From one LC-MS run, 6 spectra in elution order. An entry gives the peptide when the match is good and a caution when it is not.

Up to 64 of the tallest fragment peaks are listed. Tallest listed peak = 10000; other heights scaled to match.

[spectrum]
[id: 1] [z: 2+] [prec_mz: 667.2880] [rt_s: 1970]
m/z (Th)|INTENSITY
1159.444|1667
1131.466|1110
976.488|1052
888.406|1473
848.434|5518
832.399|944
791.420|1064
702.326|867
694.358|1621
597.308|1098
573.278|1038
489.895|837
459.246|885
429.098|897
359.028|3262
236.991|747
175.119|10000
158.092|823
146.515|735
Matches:
1) C[Carbamidomethyl]DAERENFHR - fairly high, 90%
Peak annotations: y1 (175.119) | b9 (1159.444) | y4 (573.278) | y3 (459.246) | y5 (702.326) | y1-NH3 (158.092)

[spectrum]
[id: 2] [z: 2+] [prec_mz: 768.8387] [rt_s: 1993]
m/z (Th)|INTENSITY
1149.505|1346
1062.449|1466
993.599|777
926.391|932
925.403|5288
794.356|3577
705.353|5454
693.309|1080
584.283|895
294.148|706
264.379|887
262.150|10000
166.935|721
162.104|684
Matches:
1) SSVNSHMTQSTDSR - fairly high, 90%
Peak annotations: y2 (262.150) | y8 (925.403) | y7 (794.356) | y9 (1062.449) | y10 (1149.505) | y6 (693.309)

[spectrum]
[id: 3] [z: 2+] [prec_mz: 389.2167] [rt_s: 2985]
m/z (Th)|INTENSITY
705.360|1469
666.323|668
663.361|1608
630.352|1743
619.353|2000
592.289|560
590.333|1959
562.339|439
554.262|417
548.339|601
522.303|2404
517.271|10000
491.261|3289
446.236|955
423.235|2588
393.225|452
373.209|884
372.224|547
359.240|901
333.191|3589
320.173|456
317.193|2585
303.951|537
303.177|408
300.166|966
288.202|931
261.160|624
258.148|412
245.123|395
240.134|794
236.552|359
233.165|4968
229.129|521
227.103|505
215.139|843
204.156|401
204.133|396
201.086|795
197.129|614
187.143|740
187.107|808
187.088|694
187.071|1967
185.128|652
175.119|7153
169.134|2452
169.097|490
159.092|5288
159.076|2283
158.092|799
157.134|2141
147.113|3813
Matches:
1) FLAEAAR - fairly high, 95%
Peak annotations: y5 (517.271) | y1 (175.119) | a2 (233.165) | y3 (317.193) | y6 (630.352) | y3-NH3 (300.166) | y4 (446.236) | y1-NH3 (158.092) | b2 (261.160) | y2-NH3 (229.129)

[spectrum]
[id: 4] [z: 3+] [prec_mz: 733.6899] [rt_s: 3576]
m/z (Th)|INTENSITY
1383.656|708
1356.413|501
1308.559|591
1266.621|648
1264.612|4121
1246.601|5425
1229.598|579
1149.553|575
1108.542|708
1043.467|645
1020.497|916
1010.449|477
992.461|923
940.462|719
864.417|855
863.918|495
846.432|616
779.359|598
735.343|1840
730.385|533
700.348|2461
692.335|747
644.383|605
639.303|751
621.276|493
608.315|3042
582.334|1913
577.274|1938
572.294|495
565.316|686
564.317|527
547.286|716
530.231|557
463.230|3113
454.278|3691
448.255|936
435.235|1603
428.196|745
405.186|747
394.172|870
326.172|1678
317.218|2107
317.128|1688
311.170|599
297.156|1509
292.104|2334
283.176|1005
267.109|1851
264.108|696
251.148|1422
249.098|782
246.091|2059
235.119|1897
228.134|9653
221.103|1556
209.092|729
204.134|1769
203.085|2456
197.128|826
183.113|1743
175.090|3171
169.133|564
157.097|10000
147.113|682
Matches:
1) GVAM[Oxidation]NPVEHPFGGGNHQHIGK - medium, 80%
Peak annotations: b2 (157.097) | b3 (228.134) | y4 (454.278) | internal PVEH (463.230) | y3 (317.218) | y5 (582.334) | y2 (204.134) | internal PVE (326.172) | y1 (147.113) | b4-CH4SO (311.170)

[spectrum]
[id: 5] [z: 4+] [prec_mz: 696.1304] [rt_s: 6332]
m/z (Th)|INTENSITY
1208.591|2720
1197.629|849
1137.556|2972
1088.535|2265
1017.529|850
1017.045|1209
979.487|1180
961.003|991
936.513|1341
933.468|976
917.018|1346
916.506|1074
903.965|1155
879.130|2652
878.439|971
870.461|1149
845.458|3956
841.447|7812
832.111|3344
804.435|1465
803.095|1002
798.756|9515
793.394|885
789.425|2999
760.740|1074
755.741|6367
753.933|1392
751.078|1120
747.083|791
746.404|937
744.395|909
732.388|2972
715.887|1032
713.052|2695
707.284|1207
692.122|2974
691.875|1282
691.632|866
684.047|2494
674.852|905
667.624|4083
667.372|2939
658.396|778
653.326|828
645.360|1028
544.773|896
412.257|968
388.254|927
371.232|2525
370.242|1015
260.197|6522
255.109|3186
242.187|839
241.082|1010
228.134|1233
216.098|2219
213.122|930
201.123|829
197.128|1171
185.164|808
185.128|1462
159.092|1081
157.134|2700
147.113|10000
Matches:
1) DRFC[Carbamidomethyl]QLLWRPRPPTLLSQEQIK - fairly high, 90%
Peak annotations: y1 (147.113) | b19³⁺ (798.756) | b20³⁺ (841.447) | y2 (260.197) | b18³⁺ (755.741) | y21⁴⁺ M+1 (667.624) | y7 (845.458) | b2-NH3 (255.109) | precursor-NH3⁴⁺ M+1 (692.122) | y6 (732.388) | y21⁴⁺ (667.372) | b17³⁺ (713.052) | b21³⁺ (879.130) | y3-NH3 (371.232) | b16³⁺ (684.047) | internal SQ (216.098) | b12-H2O²⁺ (804.435) | y13²⁺ (753.933) | precursor-NH3⁴⁺ (691.875) | b16-NH3²⁺ (1017.045) | b5 (707.284) | b14-NH3²⁺ (903.965) | Imm-W (159.092) | y15-NH3²⁺ (916.506) | y5 (645.360) | y3-H2O (370.242) | b7 (933.468) | y3 (388.254) | precursor-H2O⁴⁺ (691.632) | b19²⁺ (1197.629) | y2-H2O (242.187) | internal LS (201.123)

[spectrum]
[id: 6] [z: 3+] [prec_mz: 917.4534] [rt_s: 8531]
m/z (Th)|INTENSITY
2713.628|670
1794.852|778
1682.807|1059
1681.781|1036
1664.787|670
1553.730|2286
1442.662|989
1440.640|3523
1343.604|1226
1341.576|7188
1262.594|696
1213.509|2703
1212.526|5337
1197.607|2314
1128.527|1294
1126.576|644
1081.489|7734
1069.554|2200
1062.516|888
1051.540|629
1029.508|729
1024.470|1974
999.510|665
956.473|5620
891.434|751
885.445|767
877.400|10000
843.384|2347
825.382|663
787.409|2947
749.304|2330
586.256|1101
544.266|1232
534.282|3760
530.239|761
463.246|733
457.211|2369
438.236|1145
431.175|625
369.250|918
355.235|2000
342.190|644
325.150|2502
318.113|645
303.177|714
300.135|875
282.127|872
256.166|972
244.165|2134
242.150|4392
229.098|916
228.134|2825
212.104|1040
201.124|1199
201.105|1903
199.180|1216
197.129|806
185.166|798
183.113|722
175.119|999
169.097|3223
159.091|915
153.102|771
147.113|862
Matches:
1) APMLDESVIIQLVEMGFPMDAC[Carbamidomethyl]RK - high, 99%
Peak annotations: y7 (877.400) | y9 (1081.489) | y11 (1341.576) | b9 (956.473) | y10 (1212.526) | internal IQ (242.150) | y4 (534.282) | y12 (1440.640) | b2 (169.097) | internal PMLD (457.211) | b8 (843.384) | b11 (1197.607) | y13 (1553.730) | b10 (1069.554) | internal IIQ (355.235) | y8 (1024.470) | internal PM-CO (201.105) | internal PMLDE (586.256) | y14 (1681.781) | internal PM (229.098) | b3 (300.135) | b3-H2O (282.127) | y1 (147.113) | y15 (1794.852) | y3 (463.246) | b8-H2O (825.382) | internal EMG (318.113) | b10-H2O (1051.540) | internal DESV (431.175)

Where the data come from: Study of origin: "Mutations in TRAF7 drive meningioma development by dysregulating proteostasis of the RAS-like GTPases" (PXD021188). The sample was obtained from Homo sapiens. Tryptic digests of meningeal cells; about 3 µg peptides on an Ultimate 3000 RSLCnano with in-house C18 column and 140 min gradient, coupled to a Q Exactive HF; data-dependent top-16 acquisition, positive mode, HCD. Conditions of this sample: material: primary meningeal cells; extract: tryptic digest, total proteome. The digest was prepared with trypsin. These spectra were measured on Q Exactive HF.